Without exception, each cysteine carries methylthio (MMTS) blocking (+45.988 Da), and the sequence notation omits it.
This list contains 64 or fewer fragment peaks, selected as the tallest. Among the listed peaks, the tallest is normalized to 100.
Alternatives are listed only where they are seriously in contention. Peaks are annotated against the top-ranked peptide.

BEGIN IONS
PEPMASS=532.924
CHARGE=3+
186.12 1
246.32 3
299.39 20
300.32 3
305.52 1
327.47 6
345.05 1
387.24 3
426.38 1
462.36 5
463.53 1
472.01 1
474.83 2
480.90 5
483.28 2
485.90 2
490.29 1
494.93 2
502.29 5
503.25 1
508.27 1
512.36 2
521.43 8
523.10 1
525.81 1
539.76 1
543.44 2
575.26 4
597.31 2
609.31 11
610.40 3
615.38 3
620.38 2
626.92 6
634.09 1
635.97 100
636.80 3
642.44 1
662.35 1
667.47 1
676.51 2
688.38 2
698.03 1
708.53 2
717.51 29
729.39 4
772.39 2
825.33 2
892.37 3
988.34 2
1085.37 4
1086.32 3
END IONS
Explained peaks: 246.32 -> y2; 462.36 -> y4; 1085.37 -> y9; 543.44 -> y9^2; 635.97 -> y11^2; 717.51 -> y12^2; 825.33 -> b7; 626.92 -> y11-H2O^2; 708.53 -> y12-H2O^2; 299.39 -> a2; 609.31 -> y5 or b5; 463.53 -> y4+i; 1086.32 -> y9+i
Possible identities:
#1 YYGKPDTYFSEVK (prob. 98%)
Formula: C76H105N15O23 | Monoisotopic mass: 1595.7508 Da | Intensity explained: 68% | Protein match: ATP synthase subunit f, mitochondrial (BEMITA_LOCUS10156, A0A9P0AIP3) | Organism: Bemisia tabaci | Stretches of unproven order: G3-K4, P5-T7, Y8-F9, S10-E11, V12-K13

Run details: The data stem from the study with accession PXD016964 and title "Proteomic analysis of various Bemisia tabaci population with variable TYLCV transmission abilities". Sample origin: Bemisia tabaci. Digestion of the proteins employed trypsin. Mass spectrometer used: LTQ Orbitrap Velos. Expect fragment mass errors of up to 0.5 m/z.